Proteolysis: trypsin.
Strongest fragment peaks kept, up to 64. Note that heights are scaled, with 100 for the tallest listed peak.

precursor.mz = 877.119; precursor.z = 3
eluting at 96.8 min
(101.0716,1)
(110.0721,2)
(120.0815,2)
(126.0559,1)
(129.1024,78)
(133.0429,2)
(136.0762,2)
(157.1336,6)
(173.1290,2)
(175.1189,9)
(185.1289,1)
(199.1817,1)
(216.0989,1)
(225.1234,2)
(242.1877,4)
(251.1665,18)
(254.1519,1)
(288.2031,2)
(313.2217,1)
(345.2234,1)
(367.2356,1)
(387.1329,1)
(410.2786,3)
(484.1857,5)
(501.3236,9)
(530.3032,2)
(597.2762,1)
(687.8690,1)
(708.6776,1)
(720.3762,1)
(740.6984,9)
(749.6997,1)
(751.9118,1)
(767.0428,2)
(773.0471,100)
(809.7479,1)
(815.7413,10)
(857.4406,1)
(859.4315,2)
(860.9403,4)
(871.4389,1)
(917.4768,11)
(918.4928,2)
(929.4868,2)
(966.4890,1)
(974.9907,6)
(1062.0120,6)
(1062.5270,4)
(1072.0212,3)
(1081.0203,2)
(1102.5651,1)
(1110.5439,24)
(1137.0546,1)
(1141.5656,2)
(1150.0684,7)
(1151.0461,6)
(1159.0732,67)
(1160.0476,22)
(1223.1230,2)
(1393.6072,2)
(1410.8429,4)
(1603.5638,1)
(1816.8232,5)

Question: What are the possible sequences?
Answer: ALKPPC(pam)DLSMQSVEIAGTTDGIRR (confidence 90%)

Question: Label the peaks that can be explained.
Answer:
773.0471	y21 3+
1159.0732	y21 2+
1110.5439	y20 2+
251.1665	y4 2+
917.4768	y17 2+
815.7413	y22 3+
175.1189	y1
501.3236	y4
1150.0684	b22 2+
157.1336	a2
974.9907	y18 2+
1062.0120	y19 2+
484.1857	internal PPC(pam)D
860.9403	y16 2+
410.2786	b4
929.4868	y9-NH3
1141.5656	b22-NH3 2+
530.3032	y10 2+
1223.1230	y22 2+
185.1289	b2
101.0716	imm. Q
751.9118	y14 2+
966.4890	y18-NH3 2+
871.4389	p-NH3 3+
313.2217	b3
387.1329	internal PC(pam)D
687.8690	y13 2+